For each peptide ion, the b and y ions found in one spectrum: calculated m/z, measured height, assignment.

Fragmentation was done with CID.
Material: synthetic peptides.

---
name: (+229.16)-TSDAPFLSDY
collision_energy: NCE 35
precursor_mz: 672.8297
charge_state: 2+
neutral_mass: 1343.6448
mz: [297.108,331.218,384.140,418.250,497.224,533.277,604.314,644.293,701.367,741.345,812.383,848.435,927.409,961.519,1014.441,1048.551,1163.578]
intensity: [24,1,40,2,21,9,91,19,4,67,4,51,5,100,1,44,26]
assignment: ["y2","b1","y3","b2","y4","b3","b4","y5","b5","y6","y7","b6","y8","b7","y9","b8","b9"]

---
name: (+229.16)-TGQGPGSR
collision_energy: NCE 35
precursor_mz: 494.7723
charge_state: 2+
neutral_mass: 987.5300
mz: [175.119,262.151,319.172,331.218,388.239,416.225,473.247,516.298,573.319,601.305,658.327,670.372,727.394,814.426]
intensity: [27,2,1,20,13,24,100,57,88,7,50,3,31,53]
assignment: ["y1","y2","y3","b1","b2","y4","y5","b3","b4","y6","y7","b5","b6","b7"]

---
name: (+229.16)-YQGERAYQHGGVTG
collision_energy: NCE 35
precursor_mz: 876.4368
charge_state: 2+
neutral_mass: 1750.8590
mz: [393.234,409.693,521.292,523.262,527.257,549.282,578.314,613.312,616.294,655.316,680.324,681.841,707.356,710.352,738.863,788.397,818.379,838.921,863.457,889.416,934.494,1045.517,1097.558,1225.616,1231.581,1359.640,1362.675]
intensity: [9,2,6,1,13,4,4,12,1,2,3,51,15,28,82,100,11,17,6,2,4,14,14,20,7,8,3]
assignment: ["b1","y8++","b2","y10++","y6","b7++","b3","b8++","y12++","y7","y13++","b9++","b4","b10++","b11++","b12++","y8","b13++","b5","y9","b6","y10","b7","b8","y12","y13","b9"]

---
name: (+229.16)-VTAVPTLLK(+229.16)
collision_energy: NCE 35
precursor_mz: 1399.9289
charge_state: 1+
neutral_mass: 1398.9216
mz: [430.286,489.360,501.323,600.392,602.444,697.445,703.492,798.492,800.544,899.613,911.576,970.650,1024.660,1071.698]
intensity: [3,5,15,39,5,1,1,5,100,11,14,7,23,20]
assignment: ["b2","y2","b3","b4","y3","b5","y4","b6","y5","y6","b7","y7","b8","y8"]

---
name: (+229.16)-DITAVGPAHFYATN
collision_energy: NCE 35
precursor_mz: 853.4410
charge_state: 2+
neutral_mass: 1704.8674
mz: [345.197,458.281,468.209,546.306,559.329,615.277,619.840,630.366,701.372,729.434,736.890,752.336,786.456,787.414,823.373,883.509,920.426,954.546,977.448,1076.516,1091.605,1147.553,1238.673,1248.601,1361.685]
intensity: [5,3,1,51,5,3,74,14,93,42,100,10,16,39,4,2,5,25,18,5,18,3,7,2,3]
assignment: ["b1","b2","y4","b9++","b3","y5","b10++","b4","b11++","b5","b12++","y6","b6","b13++","y7","b7","y8","b8","y9","y10","b9","y11","b10","y12","y13"]

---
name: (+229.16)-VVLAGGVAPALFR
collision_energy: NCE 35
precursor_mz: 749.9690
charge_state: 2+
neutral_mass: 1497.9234
mz: [322.187,329.239,428.307,435.271,479.777,506.309,541.391,585.853,603.361,612.428,669.450,674.398,726.471,773.467,825.540,830.488,887.510,896.577,958.547,1064.667,1071.631,1170.699,1177.751,1324.819]
intensity: [3,62,77,3,1,1,75,2,36,71,23,34,25,13,40,28,100,65,99,10,83,84,11,11]
assignment: ["y2","b1","b2","y3","y10++","y4","b3","y12++","y5","b4","b5","y6","b6","y7","b7","y8","y9","b8","y10","b10","y11","y12","b11","b12"]

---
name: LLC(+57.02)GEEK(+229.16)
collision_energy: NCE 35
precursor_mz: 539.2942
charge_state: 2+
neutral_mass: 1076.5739
mz: [227.175,376.276,387.206,426.210,444.228,482.752,505.318,573.270,634.361,691.382,702.313,851.413]
intensity: [3,19,13,100,4,6,29,9,7,27,6,17]
assignment: ["b2","y1","b3","y5++","b4","y6++","y2","b5","y3","y4","b6","y5"]

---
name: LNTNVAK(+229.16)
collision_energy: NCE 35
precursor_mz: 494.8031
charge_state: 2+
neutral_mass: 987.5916
mz: [228.134,329.182,376.276,381.240,438.261,443.225,447.313,542.293,546.381,613.330,660.424,761.472]
intensity: [5,4,25,8,3,6,100,38,12,7,9,10]
assignment: ["b2","b3","y1","y5++","y6++","b4","y2","b5","y3","b6","y4","y5"]

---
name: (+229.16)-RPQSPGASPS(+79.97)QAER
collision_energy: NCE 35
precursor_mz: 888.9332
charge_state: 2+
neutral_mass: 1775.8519
mz: [304.162,375.199,386.271,462.267,463.192,483.324,491.703,503.257,505.783,540.229,554.309,583.746,611.383,647.775,670.256,696.301,698.415,737.356,767.308,795.467,801.877,852.489,854.340,923.526,982.399,1010.558,1079.452,1107.611,1166.484,1274.609,1294.542,1391.595,1402.668,1473.705,1602.747]
intensity: [9,18,59,12,12,10,11,33,29,3,10,30,39,13,42,28,48,30,65,51,64,100,85,9,26,53,21,10,11,10,23,51,12,1,16]
assignment: ["y2","y3","b1","b7++","y8++","b2","y9++","y4","b8++","y10++","b9++","y11++","b3","y12++","y5","y13++","b4","b12++","y6","b5","b13++","b6","y7","b7","y9","b8","y10","b9","y11","b10","y12","y13","b11","b12","b13"]

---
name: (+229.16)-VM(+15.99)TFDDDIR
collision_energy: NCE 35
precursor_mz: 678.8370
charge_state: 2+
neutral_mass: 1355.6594
mz: [288.203,329.239,403.230,476.274,518.257,577.322,724.390,839.417,954.444,1028.435,1069.471,1182.555]
intensity: [90,2,7,1,13,2,2,14,9,2,100,3]
assignment: ["y2","b1","y3","b2","y4","b3","b4","b5","b6","y8","b7","b8"]

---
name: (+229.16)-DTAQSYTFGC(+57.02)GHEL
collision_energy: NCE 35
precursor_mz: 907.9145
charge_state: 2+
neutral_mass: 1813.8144
mz: [345.197,398.203,446.245,455.225,517.282,615.255,645.341,672.277,685.296,732.373,735.820,777.846,819.345,842.367,895.436,920.393,996.484,1083.456,1143.552,1170.488,1200.573,1360.604,1369.584,1417.625,1470.632]
intensity: [11,2,1,2,3,3,8,9,3,6,4,27,11,100,6,4,11,3,11,5,7,8,1,10,6]
assignment: ["b1","y3","b2","y4","b3","y5","b4","y6","y12++","b5","y13++","b12++","y7","b13++","b6","y8","b7","y9","b8","y10","b9","b10","y12","b11","y13"]

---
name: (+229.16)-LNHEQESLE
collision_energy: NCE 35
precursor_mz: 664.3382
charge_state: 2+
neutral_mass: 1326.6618
mz: [261.145,343.254,348.177,362.203,426.232,457.297,477.219,490.754,534.270,590.812,594.356,605.278,723.399,851.457,871.379,980.500,985.422,1067.532]
intensity: [3,1,3,4,19,4,7,71,100,32,12,4,16,14,1,8,3,4]
assignment: ["y2","b1","y3","b4++","b5++","b2","y4","b6++","b7++","b8++","b3","y5","b4","b5","y7","b6","y8","b7"]

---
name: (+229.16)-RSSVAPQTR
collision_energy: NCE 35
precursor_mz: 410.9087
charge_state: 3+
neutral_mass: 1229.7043
mz: [175.119,193.639,202.616,237.155,251.143,276.167,280.671,286.661,330.206,336.195,365.724,379.711,386.271,414.250,423.227,473.303,478.280,501.278,528.804,560.335,572.315,659.404,671.383,730.441,758.416,845.448]
intensity: [30,13,4,10,29,9,23,11,12,6,66,26,19,6,17,14,79,100,42,4,30,5,9,12,9,4]
assignment: ["y1","b1++","y3++","b2++","y4++","y2","b3++","y5++","b4++","y6++","b5++","y7++","b1","b6++","y8++","b2","b7++","y4","b8++","b3","y5","b4","y6","b5","y7","y8"]